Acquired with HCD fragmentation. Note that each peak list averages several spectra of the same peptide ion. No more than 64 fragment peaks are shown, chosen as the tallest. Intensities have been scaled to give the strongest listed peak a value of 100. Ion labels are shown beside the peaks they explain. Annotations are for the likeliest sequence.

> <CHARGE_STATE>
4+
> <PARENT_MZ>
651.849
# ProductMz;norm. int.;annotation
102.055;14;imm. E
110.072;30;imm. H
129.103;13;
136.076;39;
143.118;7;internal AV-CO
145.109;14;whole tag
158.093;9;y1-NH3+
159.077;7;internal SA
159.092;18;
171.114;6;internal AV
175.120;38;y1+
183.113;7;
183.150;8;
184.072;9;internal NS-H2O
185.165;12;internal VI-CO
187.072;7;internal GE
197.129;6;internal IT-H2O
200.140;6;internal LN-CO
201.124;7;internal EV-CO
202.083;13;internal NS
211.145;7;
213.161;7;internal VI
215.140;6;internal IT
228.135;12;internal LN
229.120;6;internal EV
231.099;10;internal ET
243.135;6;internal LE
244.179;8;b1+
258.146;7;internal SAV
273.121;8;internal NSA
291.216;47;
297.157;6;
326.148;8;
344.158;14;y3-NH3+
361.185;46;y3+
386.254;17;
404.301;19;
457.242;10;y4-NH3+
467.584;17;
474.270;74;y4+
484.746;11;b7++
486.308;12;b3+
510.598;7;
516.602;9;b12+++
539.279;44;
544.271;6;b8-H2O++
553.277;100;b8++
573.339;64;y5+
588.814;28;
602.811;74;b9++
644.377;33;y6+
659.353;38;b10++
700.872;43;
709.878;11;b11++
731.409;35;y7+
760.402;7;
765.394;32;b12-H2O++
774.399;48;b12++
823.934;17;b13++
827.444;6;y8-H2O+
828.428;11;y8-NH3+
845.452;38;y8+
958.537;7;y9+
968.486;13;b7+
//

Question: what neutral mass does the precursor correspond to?
A neutral mass of 2603.367 Da follows from (m/z − 1.00728) × 4.

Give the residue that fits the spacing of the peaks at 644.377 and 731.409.
The match is serine (S): gap 87.032, residue mass 87.032.

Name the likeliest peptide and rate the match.
(itraq4)-VLETHEDHVITEVLNSAVIGER (confidence 99%)

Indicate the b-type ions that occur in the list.
b1, b3, b7, b8, b9, b10, b11, b12 and b13.

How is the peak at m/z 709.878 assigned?
The peak at m/z 709.878 is b11++: the first 11 residues (VLETHEDHVIT), charge 2+.

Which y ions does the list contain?
y1, y3, y4, y5, y6, y7, y8 and y9.